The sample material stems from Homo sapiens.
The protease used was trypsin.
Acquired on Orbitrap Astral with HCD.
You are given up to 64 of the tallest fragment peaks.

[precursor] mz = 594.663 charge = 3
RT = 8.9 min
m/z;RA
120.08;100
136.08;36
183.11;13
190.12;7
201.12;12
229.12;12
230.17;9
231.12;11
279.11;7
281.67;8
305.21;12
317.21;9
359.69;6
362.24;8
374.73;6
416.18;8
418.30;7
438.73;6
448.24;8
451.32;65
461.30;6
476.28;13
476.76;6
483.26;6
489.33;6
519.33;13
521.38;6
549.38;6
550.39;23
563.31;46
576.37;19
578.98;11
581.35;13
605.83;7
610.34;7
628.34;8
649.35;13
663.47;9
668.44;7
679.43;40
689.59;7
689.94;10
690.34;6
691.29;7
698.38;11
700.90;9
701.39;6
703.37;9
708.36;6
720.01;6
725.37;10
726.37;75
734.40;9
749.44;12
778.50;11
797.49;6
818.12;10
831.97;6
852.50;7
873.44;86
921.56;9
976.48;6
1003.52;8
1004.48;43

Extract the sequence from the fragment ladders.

The precursor's neutral mass is 1780.967 Da, given m/z 594.663 and charge 3+.

y series, read from the C-terminus, beginning at water plus a proton (19.018):
y1 451.32: +432.30 = K(+304.21)
y2 550.39: +99.07 = V
y3 679.43: +129.04 = E
y4 778.50: +99.07 = V
Last y ion to whole peptide (MH+): 1003.47 = residues not identified by this step

b series | from N-terminus | start H+ (1.007):
b1 362.24: +361.23 = G with the terminal +304.21
b2 476.28: +114.04 = N
b3 563.31: +87.03 = S
b4 726.37: +163.06 = Y
b5 873.44: +147.07 = F
b6 1004.48: +131.04 = M

[TMTpro]-GNSYFMVEVK[TMTpro] matches; calculated mass 1780.968 Da.

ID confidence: 99%
Fragment matches: Imm-F = 120.08 | b5 = 873.44 | b4 = 726.37 | y1 = 451.32 | b3 = 563.31 | b6 = 1004.48 | y3 = 679.43 | Imm-Y = 136.08 | y2 = 550.39 | b2 = 476.28 | whole tag = 305.21 | VE-CO internal = 201.12 | VE internal = 229.12 | a4 = 698.38 | y4 = 778.50 | MV internal = 231.12 | b1 = 362.24 | y7(2+) = 610.34 | FM internal = 279.11 | a6 = 976.48 | b4-H2O = 708.36